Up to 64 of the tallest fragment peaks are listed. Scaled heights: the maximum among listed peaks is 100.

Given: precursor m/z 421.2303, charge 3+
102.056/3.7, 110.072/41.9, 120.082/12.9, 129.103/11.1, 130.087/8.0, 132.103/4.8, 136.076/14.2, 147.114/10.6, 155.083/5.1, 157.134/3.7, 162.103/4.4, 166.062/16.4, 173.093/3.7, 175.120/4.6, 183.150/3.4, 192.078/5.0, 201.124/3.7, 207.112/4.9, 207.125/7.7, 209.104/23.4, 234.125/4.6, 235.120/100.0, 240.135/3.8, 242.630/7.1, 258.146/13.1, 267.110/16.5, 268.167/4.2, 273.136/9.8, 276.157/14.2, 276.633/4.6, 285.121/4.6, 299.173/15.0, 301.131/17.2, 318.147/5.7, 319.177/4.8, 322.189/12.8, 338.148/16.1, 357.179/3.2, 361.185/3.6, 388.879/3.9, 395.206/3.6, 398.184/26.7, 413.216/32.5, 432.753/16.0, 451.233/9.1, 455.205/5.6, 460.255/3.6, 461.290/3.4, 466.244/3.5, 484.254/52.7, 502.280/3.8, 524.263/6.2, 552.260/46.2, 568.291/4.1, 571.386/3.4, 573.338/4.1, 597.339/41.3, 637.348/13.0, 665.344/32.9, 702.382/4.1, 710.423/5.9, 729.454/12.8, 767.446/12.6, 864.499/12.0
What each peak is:
147.11: y1 +K
276.16: y2 +Q[Deamidated]
413.22: y3 +H
207.11: y3++
484.25: y4 +A
242.63: y4++
597.34: y5 +L
299.17: y5++
710.42: y6 +L
767.45: y7 +G
864.50: y8 +P
432.75: y8++
388.88: y10+++ +HY
235.12: b2 +PH
398.18: b3 +Y
552.26: b5 +PG
276.63: b5++
665.34: b6 +L
129.10: y1-H2O
130.09: y1-NH3
258.15: y2-H2O
395.21: y3-H2O
466.24: y4-H2O
207.13: a2
524.26: a5
637.35: a6
155.08: internal-PG
209.10: internal-AH
267.11: internal-HQ[Deamidated]
268.17: internal-PGL
273.14: internal-HY-CO
301.13: internal-HY
318.15: internal-YPG
322.19: internal-LAH
338.15: internal-AHQ[Deamidated]
451.23: internal-LAHQ[Deamidated]
455.21: internal-HYPG
110.07: imm(H)
136.08: imm(Y)
Top hit: PHYPGLLAHQ[Deamidated]K
Conf.: 0.99
Not ruled out: n/a
Chemical formula: C59H88N16O15 | Error: +6.0 ppm | Matched intensity: 84% | Cleavages seen: 10 of 10 | From protein: Mucin-7 (MUC7, Q8TAX7) | Location: 46-56 | Order not shown by the fragments: none

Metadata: Species of origin: Homo sapiens. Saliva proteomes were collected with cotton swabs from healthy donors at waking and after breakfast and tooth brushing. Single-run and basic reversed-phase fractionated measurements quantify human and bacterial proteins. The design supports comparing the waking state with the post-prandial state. The sample: material: saliva; clinical group: healthy. Peptides were fragmented with HCD.